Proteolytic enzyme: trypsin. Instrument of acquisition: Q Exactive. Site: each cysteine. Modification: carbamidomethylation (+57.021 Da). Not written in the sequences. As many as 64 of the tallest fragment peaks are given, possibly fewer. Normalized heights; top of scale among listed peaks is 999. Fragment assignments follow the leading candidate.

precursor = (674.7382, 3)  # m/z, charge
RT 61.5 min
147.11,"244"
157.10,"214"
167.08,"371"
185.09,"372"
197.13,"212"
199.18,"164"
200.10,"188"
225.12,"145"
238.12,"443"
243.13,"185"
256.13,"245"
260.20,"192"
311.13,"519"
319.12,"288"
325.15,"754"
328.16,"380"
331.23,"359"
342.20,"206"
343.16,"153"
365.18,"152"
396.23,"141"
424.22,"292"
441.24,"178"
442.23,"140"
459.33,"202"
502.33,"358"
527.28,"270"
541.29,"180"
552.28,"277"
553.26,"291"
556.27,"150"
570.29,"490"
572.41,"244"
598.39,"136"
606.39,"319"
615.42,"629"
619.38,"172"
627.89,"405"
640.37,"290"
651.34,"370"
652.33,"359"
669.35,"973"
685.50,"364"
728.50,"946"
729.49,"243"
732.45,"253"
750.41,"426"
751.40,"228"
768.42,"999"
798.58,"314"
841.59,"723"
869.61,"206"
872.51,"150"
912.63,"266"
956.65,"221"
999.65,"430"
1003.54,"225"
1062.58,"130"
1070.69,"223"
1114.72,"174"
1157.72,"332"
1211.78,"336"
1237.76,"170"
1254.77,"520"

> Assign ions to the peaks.
147.11,y(1) +K
260.20,y(2) +L
331.23,y(3) +A
459.33,y(4) +K
572.41,y(5) +I
685.50,y(6) +I
798.58,y(7) +L
869.61,y(8) +A
311.13,b(3) +(-17.03)-QAQ
424.22,b(4) +I
553.26,b(5) +E
652.33,b(6) +V
751.40,b(7) +V
999.65,y(9)-NH3
1070.69,y(10)-NH3
1157.72,y(11)-NH3
1254.77,y(12)-NH3
627.89,y(12)-NH3^2+
396.23,a(4)
238.12,int(PSA-H2O)
256.13,int(PSA)
342.20,int(IEV)
442.23,int(AQIE)

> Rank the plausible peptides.
(-17.03)-QAQIEVVPSAFALIIKALK
Reliability: very high, 99%

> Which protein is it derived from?
Large ribosomal subunit protein uL11 (A0A8C0S2R7), residues 68 to 86.